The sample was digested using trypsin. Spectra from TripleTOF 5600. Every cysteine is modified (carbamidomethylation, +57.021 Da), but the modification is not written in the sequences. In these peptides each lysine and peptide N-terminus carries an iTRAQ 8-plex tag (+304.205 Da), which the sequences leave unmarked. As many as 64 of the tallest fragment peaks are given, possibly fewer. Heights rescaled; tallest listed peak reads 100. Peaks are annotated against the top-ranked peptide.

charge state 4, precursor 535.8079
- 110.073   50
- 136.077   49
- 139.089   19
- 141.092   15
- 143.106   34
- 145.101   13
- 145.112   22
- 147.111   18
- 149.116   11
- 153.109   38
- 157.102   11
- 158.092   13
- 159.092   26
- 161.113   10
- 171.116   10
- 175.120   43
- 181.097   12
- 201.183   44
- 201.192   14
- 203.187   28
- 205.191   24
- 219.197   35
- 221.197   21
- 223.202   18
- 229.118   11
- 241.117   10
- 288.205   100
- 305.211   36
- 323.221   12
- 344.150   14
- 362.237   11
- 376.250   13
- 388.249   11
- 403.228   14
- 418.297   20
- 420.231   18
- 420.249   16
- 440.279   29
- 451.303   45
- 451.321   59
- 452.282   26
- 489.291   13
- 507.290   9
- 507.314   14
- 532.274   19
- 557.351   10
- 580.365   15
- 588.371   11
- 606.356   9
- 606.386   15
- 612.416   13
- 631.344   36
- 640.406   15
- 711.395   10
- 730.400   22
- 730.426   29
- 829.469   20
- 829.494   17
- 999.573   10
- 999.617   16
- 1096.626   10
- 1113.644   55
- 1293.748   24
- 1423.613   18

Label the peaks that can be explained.
- 175.120: y1
- 288.205: y2
- 403.228: y3
- 532.274: y4
- 631.344: y5
- 730.400: y6
- 829.469: y7
- 452.282: b1
- 999.617: b3
- 1113.644: b4
- 158.092: y1-NH3
- 1096.626: b4-NH3
- 1293.748: b6-H2O
- 305.211: whole tag

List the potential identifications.
FKDNPTVVVEDLR
Confidence: 0.99

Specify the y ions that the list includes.
y1, y2, y3, y4, y5, y6 and y7.